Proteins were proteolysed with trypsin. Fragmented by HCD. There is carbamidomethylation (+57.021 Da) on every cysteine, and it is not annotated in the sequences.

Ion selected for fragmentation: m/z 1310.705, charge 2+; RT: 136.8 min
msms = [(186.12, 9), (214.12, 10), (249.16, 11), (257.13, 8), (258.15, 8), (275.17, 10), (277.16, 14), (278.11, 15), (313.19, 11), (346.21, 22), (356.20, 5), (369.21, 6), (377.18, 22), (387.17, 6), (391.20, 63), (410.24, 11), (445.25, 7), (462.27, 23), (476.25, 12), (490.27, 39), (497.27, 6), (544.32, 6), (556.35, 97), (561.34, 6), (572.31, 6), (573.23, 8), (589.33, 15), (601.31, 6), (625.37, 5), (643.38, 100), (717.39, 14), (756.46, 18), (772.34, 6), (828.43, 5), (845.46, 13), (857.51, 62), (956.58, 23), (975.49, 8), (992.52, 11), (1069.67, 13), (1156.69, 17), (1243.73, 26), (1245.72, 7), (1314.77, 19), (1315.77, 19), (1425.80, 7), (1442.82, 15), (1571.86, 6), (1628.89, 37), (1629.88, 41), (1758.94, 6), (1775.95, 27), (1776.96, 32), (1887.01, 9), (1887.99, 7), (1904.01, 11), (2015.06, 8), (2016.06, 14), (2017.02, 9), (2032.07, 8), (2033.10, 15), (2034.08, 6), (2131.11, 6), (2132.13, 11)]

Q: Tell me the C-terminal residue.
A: Residue: lysine (K).

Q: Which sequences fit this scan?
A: {"IYNVVQQFGEQASSLVTLSPLAQK": "99%"}

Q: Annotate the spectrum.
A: 186.12 is int. NV-CO | 214.12 is int. NV | 249.16 is a2 | 257.13 is int. QQ | 258.15 is y2-NH3 | 275.17 is y2 | 277.16 is b2 | 278.11 is int. YN | 313.19 is int. NVV | 346.21 is y3 | 356.20 is int. VQQ | 369.21 is int. SPLA | 377.18 is int. YNV | 391.20 is b3 | 410.24 is int. PLAQ | 462.27 is a4 | 476.25 is int. YNVV | 490.27 is b4 | 556.35 is y5 | 561.34 is a5 | 572.31 is b5-NH3 | 589.33 is b5 | 625.37 is y6-H2O | 643.38 is y6 | 717.39 is b6 | 756.46 is y7 | 828.43 is b7-NH3 | 845.46 is b7 | 857.51 is y8 | 956.58 is y9 | 975.49 is b8-NH3 | 992.52 is b8 | 1069.67 is y10 | 1156.69 is y11 | 1243.73 is y12 | 1314.77 is y13 | 1315.77 is y13 13C | 1425.80 is y14-NH3 | 1442.82 is y14 | 1571.86 is y15 | 1628.89 is y16 | 1629.88 is y16 13C | 1758.94 is y17-NH3 | 1775.95 is y17 | 1776.96 is y17 13C | 1904.01 is y18 | 2015.06 is y19-NH3 | 2016.06 is y19-NH3 13C | 2032.07 is y19

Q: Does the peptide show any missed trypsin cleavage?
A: No, none.

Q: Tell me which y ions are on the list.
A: y2, y3, y5, y6, y7, y8, y9, y10, y11, y12, y13, y14, y15, y16, y17, y18 and y19.